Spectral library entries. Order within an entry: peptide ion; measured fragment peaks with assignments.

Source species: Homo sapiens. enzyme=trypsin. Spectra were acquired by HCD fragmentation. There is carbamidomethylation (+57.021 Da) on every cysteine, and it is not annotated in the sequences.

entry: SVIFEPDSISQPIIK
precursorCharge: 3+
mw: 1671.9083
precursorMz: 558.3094
mzs: [101.07, 102.06, 104.05, 110.07, 114.09, 120.08, 129.10, 136.08, 137.12, 147.11, 159.09, 159.11, 173.13, 175.12, 183.15, 185.13, 187.11, 199.18, 201.12, 209.09, 211.14, 213.09, 216.10, 233.16, 249.12, 257.14, 260.20, 261.16, 277.12, 282.11, 285.13, 300.12, 300.19, 306.16, 312.18, 316.17, 324.23, 367.20, 380.21, 390.20, 398.22, 426.23, 431.19, 447.26, 470.33, 474.36, 511.30, 540.31, 544.28, 549.31, 576.30, 581.37, 598.39, 626.33, 685.42, 689.45, 755.37, 798.51, 875.41, 885.54, 889.56, 1000.57, 1097.62, 1101.64]
intensities: [9, 18, 6, 48, 7, 47, 7, 11, 11, 12, 9, 100, 19, 8, 13, 8, 48, 6, 9, 6, 16, 20, 20, 31, 8, 14, 12, 29, 19, 10, 30, 15, 23, 15, 8, 23, 9, 9, 9, 15, 14, 9, 10, 8, 49, 19, 9, 9, 6, 11, 15, 8, 6, 17, 91, 34, 6, 10, 8, 14, 6, 7, 17, 7]
label: ["imm(Q)", "imm(E)", null, null, null, "imm(F)", "y1-H2O", null, null, "y1", null, "a2", "int. SI-CO", null, "int. PI-CO", null, "b2", null, "int. SI", null, "int. PI", "int. PD", "int. SQ", "int. IF-CO", "int. FE-CO", null, "y2", "int. IF", "int. FE", "int. PDS-H2O", null, "int. PDS", "b3", null, null, null, "int. PII", null, null, "int. IFE", null, "int. ISQP", null, "b4", "y4", null, null, "y10-H2O^2+", null, "y10^2+", "b5", "y5-NH3", "y5", null, "y6", null, null, "y7", "b8", "y8", null, "y9", "y10", null]
Probability correct: 0.99

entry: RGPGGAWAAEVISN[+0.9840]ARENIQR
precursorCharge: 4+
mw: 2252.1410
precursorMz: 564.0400
mzs: [155.08, 159.09, 173.09, 175.12, 185.16, 187.09, 201.09, 201.12, 229.12, 231.15, 251.15, 272.12, 283.14, 300.16, 319.18, 333.19, 341.67, 353.18, 377.19, 412.71, 421.22, 424.23, 425.23, 443.75, 468.27, 496.26, 501.26, 520.29, 521.30, 530.31, 531.74, 533.72, 542.30, 544.78, 554.73, 555.29, 555.78, 561.28, 596.32, 601.32, 624.32, 642.35, 650.85, 654.35, 659.35, 660.35, 661.35, 662.34, 682.34, 706.37, 715.37, 725.38, 750.89, 753.38, 786.41, 796.42, 807.41, 808.42, 824.42, 925.46, 953.46, 955.48, 1071.50, 1072.52]
intensities: [18, 80, 12, 40, 9, 15, 22, 19, 7, 8, 6, 4, 4, 10, 7, 7, 14, 64, 17, 6, 26, 8, 13, 100, 35, 64, 10, 10, 12, 9, 8, 11, 7, 52, 7, 17, 9, 29, 9, 74, 21, 7, 66, 29, 8, 22, 39, 12, 55, 13, 52, 22, 70, 44, 29, 10, 13, 25, 20, 9, 32, 29, 15, 9]
label: ["int. GP", "imm(W)", "int. AE-CO", "y1", null, null, "int. AE", "int. IS", "int. EV", null, null, "int. AAE", null, "int. AEV", null, null, "b7^2+", null, "b8^2+", "b9^2+", null, null, "b5", "y7^2+", "a6", "b6", "y8^2+", null, null, "y4", null, null, null, "y9^2+", null, null, null, null, null, "y10^2+", null, "y11-NH3^2+", "y11^2+", "a7", "y5", null, null, null, "b7", "y12-H2O^2+", "y12^2+", "a8", "y13^2+", "b8", "y14^2+", "a9", null, null, "b9", "a10", "b10", null, null, null]
Probability correct: 0.99

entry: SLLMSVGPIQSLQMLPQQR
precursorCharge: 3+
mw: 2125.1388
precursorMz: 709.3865
mzs: [101.07, 102.06, 104.05, 110.07, 120.08, 127.09, 133.13, 136.08, 137.12, 143.12, 155.08, 155.13, 159.09, 171.11, 173.13, 175.12, 183.15, 187.14, 201.12, 215.14, 217.14, 242.15, 244.09, 260.11, 264.65, 286.14, 314.21, 339.20, 369.21, 396.23, 428.73, 445.24, 471.73, 482.30, 511.26, 528.29, 613.34, 637.41, 641.37, 674.93, 675.83, 724.40, 741.00, 748.41, 759.40, 766.45, 769.40, 772.42, 783.38, 855.44, 856.45, 871.41, 882.46, 883.45, 900.47, 942.45, 952.53, 1013.55, 1051.60, 1052.58, 1073.49, 1100.58, 1172.56, 1228.64]
intensities: [9, 6, 17, 6, 16, 5, 11, 12, 5, 10, 5, 5, 11, 6, 28, 7, 7, 5, 35, 5, 4, 5, 7, 6, 11, 10, 26, 6, 4, 5, 9, 5, 5, 7, 6, 100, 5, 11, 27, 5, 7, 4, 5, 5, 5, 10, 4, 33, 11, 4, 13, 6, 6, 9, 36, 12, 15, 8, 5, 5, 7, 17, 5, 6]
label: ["imm(Q)", null, "imm(M)", null, null, "int. GP-CO", null, null, null, null, "int. GP", null, null, null, "a2", "y1", null, null, "b2", null, null, "int. IQ", null, "int. QM", "y4^2+", null, "b3", "int. PIQ", null, "int. GPIQ", null, "b4", null, null, "y4-NH3", "y4", "b6-H2O", null, "y5", null, null, null, null, null, null, null, null, null, null, null, null, null, null, "y7-NH3", "y7", null, null, "y8", null, null, null, "y9", null, "y10"]
Probability correct: 0.99

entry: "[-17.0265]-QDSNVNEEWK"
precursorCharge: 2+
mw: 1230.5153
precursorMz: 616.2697
mzs: [129.10, 130.09, 139.05, 147.11, 157.06, 159.09, 169.10, 170.06, 181.06, 184.07, 186.12, 199.07, 202.08, 209.06, 226.08, 227.07, 238.12, 244.09, 256.13, 268.09, 286.11, 288.17, 296.09, 298.16, 314.10, 315.18, 316.17, 333.19, 339.13, 347.10, 355.13, 356.11, 365.11, 373.14, 382.14, 383.12, 392.12, 400.15, 410.13, 411.12, 428.14, 429.13, 444.23, 446.17, 462.24, 464.18, 482.19, 499.22, 509.20, 527.21, 559.22, 573.27, 579.21, 591.28, 669.30, 670.30, 687.32, 688.30, 705.33, 770.30, 787.38, 804.40, 814.38, 901.41]
intensities: [17, 29, 21, 38, 9, 18, 6, 6, 14, 14, 7, 6, 41, 5, 6, 24, 6, 22, 23, 8, 6, 15, 13, 13, 23, 8, 13, 88, 6, 17, 6, 5, 66, 29, 12, 29, 7, 15, 45, 11, 47, 10, 39, 7, 14, 27, 28, 10, 8, 53, 6, 25, 5, 31, 8, 8, 9, 30, 100, 6, 5, 27, 5, 5]
label: ["y1-H2O", "y1-NH3", null, "y1", null, "imm(W)", null, null, null, "int. SN-H2O", null, "a2", "int. SN", "b2-H2O", "int. NE-H2O", "b2", null, "int. NE", null, null, "a3", null, "b3-H2O", null, "b3", "y2-H2O", "y2-NH3", "y2", null, null, "int. NEE-H2O", null, null, "int. NEE", null, null, null, "a4", "b4-H2O", null, "b4", null, "y3-H2O", null, "y3", null, null, "a5", "b5-H2O", "b5", "int. NEEW", "y4-H2O", null, "y4", null, null, "y5-H2O", "y5-NH3", "y5", "b7", null, "y6", null, "y7-NH3"]
Probability correct: 0.99